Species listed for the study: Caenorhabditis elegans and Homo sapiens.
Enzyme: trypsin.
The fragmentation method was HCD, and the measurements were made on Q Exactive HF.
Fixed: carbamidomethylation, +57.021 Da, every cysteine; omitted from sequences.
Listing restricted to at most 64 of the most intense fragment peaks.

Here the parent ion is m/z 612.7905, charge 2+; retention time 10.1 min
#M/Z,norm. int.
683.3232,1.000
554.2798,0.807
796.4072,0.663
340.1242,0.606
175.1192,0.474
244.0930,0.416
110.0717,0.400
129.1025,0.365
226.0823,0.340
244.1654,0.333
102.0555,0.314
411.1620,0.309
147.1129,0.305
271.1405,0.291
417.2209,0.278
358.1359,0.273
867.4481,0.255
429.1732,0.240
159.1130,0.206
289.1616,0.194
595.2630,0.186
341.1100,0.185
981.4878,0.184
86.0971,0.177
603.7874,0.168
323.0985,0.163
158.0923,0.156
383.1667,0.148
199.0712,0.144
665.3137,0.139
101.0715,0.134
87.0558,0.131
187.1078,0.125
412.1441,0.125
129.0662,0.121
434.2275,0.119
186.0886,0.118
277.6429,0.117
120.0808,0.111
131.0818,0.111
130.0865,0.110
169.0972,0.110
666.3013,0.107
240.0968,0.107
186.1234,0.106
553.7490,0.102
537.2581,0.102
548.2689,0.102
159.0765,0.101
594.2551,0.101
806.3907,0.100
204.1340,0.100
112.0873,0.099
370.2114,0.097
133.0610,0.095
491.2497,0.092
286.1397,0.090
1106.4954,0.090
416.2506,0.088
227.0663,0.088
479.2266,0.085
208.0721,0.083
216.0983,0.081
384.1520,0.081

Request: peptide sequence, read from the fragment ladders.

The precursor sits at m/z 612.7905 with charge 2+, so the neutral mass is 1223.566 Da.

With water plus a proton (19.018) as the starting point, the y ladder from the C-terminus reads:
y1 175.1192: +156.1014 = R
y2 289.1616: +114.0424 = N
y3 417.2209: +128.0593 = Q
y4 554.2798: +137.0589 = H
y5 683.3232: +129.0434 = E
y6 796.4072: +113.0840 = L/I
y7 867.4481: +71.0409 = A
y8 981.4878: +114.0397 = N
From the end of the y ladder to the whole peptide (MH+): 243.09 = tentatively D + Q, or E + N, or G + W, order unknown

b series, reading in from the N-terminus, initial value a proton (1.007):
b2 244.0930: +243.0857 = tentatively D + Q, or E + N, or G + W, order unknown
b3 358.1359: +114.0429 = N
b4 429.1732: +71.0373 = A

These singly charged ions give only part of the sequence: <243.0857>NALEHQNR. Each L may be isoleucine.

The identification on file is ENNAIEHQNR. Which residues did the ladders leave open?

- EN: calculated 243.086, observed 243.0857
The peptide's calculated mass is 1223.564 Da.

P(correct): 0.99
Annotation: {"y_5": 683.3232, "y_4": 554.2798, "y_6": 796.4072, "b_3-H2O": 340.1242, "y_1": 175.1192, "b_2": 244.0930, "Imm-H": 110.0717, "b_2-H2O": 226.0823, "a_1": 102.0555, "b_4-H2O": 411.1620, "y_3": 417.2209, "b_3": 358.1359, "y_7": 867.4481, "b_4": 429.1732, "y_2": 289.1616, "b_3-NH3": 341.1100, "y_8": 981.4878, "Imm-L/I": 86.0971, "precursor-H2O^2+": 603.7874, "y_1-NH3": 158.0923, "y_5-H2O": 665.3137, "Imm-Q": 101.0715, "Imm-N": 87.0558, "b_4-NH3": 412.1441, "y_7^2+": 434.2275, "int(NA)": 186.0886, "y_5-NH3": 666.3013, "y_4-NH3": 537.2581, "y_9^2+": 548.2689, "Imm-R-NH3": 112.0873, "y_8^2+": 491.2497, "b_2-NH3": 227.0663, "a_2": 216.0983}